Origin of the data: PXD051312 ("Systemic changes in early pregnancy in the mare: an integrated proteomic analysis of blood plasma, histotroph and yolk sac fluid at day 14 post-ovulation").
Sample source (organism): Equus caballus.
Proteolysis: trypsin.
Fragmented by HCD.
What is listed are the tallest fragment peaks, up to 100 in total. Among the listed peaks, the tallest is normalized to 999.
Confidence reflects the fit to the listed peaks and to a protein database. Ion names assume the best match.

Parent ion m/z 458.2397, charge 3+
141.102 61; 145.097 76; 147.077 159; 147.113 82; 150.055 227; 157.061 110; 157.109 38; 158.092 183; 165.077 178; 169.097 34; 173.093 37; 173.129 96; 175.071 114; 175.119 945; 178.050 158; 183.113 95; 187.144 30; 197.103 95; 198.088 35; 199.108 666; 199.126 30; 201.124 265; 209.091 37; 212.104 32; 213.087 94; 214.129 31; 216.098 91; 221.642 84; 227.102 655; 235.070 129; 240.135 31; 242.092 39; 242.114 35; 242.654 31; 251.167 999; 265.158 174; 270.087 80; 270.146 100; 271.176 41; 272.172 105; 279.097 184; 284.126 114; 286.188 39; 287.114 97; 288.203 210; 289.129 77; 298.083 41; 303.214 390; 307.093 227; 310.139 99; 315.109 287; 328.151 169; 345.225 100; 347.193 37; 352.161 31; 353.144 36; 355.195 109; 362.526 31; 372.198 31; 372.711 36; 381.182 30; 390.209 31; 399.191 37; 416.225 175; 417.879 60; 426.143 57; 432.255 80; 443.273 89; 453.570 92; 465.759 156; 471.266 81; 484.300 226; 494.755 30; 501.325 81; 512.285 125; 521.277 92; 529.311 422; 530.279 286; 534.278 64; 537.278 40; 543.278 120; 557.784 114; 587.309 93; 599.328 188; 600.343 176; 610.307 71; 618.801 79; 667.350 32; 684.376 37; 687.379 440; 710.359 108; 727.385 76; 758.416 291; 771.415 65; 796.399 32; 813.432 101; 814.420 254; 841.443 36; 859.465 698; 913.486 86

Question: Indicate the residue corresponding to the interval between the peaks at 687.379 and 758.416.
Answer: Observed difference: 71.037. Matching residue: alanine (A). Residue mass: 71.037.

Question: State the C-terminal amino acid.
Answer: Arginine (R)

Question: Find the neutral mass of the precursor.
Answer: Evaluating 3 × (m/z − 1.00728) gives 1371.697 Da.

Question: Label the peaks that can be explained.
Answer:
y1	175.119
y2	303.214
y3	432.255
y4	529.311
y4 2+	265.158
y5	600.343
y6	687.379
y7	758.416
y8	859.465
y9 2+	494.755
y10 2+	543.278
y10 3+	362.526
b2	175.071
y1-H2O	157.109
y1-NH3	158.092
y2-NH3	286.188
y4-NH3	512.285
y10-H2O 2+	534.278
b2-H2O	157.061
b3-H2O	270.146
a2	147.077
int(PET-H2O)	310.139
int(PET)	328.151
int(PEK)	355.195

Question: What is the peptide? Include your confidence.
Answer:
1. SSIPETASAPEKR, 99%